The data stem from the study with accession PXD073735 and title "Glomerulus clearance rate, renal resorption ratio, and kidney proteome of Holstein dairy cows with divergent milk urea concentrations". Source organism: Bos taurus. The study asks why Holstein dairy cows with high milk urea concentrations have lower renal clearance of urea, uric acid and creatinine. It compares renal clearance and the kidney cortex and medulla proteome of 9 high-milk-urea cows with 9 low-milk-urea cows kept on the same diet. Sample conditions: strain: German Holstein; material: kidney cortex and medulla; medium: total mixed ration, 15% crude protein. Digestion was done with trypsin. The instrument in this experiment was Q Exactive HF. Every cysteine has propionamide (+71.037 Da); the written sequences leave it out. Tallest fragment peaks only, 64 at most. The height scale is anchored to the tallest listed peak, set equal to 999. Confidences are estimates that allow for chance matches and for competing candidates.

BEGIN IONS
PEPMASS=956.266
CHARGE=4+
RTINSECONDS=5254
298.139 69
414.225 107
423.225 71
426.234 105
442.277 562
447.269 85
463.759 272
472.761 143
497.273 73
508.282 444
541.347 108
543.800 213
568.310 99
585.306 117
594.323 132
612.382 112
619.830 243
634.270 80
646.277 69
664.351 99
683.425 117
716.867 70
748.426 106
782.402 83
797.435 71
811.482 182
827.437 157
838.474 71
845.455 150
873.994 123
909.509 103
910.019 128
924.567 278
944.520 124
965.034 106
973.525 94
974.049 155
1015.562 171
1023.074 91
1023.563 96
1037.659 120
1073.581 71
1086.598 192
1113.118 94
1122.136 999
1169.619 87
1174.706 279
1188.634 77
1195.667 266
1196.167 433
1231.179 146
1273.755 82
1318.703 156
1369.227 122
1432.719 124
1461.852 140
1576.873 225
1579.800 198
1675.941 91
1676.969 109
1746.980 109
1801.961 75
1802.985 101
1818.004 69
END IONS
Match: LHPVPEATVAATCAFPTVQAAVDSTVHILQAAVPVAR
Estimated confidence: very high, 99%
Close rivals: nothing close
Chemical formula: C171H277N47O50S
Intensity explained: 81%
Bonds covered: 24 of 36
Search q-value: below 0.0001
Source protein: Probable D-lactate dehydrogenase, mitochondrial (LDHD, A0AAA9SMC1)
Protein positions: 239-275
Stretches of unproven order: L1-V4, P5-T8, P16-T17, V18-Q19, S24-T25, P34-R37
Ions assigned: y4 442.28 | y5 541.35 | y6 612.38 | y7 683.43 | y8 811.48 | y9 924.57 | y10 1037.66 | y11 1174.71 | y12 1273.76 | y14 1461.85 | y15 1576.87 | y16 1675.94 | y16 2+ 838.47 | y17 1746.98 | y17 2+ 873.99 | y18 1818.00 | y18 2+ 909.51 | y20 2+ 1023.07 | y22 2+ 1122.14 | y22 3+ 748.43 | y23 2+ 1195.67 | y23 3+ 797.44 | y24 2+ 1231.18 | b4 447.27 | b8 845.46 | b8 2+ 423.23 | b9 944.52 | b9 2+ 472.76 | b10 1015.56 | b10 2+ 508.28 | b11 1086.60 | b11 2+ 543.80 | b12 2+ 594.32 | b14 1432.72 | b14 2+ 716.87 | b15 1579.80 | y19-NH3 2+ 965.03 | y22-H2O 2+ 1113.12 | b8-H2O 827.44 | b8-H2O 2+ 414.23 | b9-H2O 2+ 463.76 | b12-H2O 1169.62 | int(PEA) 298.14 | int(PTVQ) 426.23 | int(PTVQA) 497.27 | int(PTVQAA) 568.31 | y23 2+ iso1 1196.17